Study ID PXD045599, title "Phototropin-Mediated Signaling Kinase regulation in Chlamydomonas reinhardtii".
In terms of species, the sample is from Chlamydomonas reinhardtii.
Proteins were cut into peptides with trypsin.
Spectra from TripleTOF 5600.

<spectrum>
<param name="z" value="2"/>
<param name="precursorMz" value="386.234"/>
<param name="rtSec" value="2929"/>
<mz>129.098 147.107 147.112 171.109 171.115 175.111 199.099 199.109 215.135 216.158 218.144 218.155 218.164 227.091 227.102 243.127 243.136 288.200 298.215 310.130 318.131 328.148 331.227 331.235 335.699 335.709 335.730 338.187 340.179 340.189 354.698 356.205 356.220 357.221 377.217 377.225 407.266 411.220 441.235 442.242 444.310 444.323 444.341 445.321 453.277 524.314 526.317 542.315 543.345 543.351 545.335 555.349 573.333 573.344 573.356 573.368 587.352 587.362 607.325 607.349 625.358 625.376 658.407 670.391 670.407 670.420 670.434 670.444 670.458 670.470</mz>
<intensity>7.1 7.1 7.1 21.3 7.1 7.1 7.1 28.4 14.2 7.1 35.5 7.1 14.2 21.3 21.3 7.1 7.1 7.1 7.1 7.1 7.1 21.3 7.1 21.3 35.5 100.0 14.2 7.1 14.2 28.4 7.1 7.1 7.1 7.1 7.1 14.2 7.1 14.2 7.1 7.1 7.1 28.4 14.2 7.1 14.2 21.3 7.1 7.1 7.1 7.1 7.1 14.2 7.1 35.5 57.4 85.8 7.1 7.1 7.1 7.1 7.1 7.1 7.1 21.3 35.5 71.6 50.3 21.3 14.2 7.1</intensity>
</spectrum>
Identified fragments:
- 147.112: y1
- 331.235: y3
- 444.323: y4
- 573.356: y5
- 670.407: y6
- 335.709: y6++
- 199.109: b2
- 328.148: b3
- 441.235: b4
- 625.358: b6
- 555.349: y5-H2O
- 607.349: b6-H2O
- 171.115: a2
- 377.225: parent-H2O++
- 298.215: internal LLA
- 340.189: internal PEL
- 356.220: internal ELL
Ranking:
- TPELLAK | 95%
Elemental formula: C35H62N8O11
Calculated monoisotopic mass: 770.4538 Da
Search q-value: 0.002
Observed mass: 770.453 Da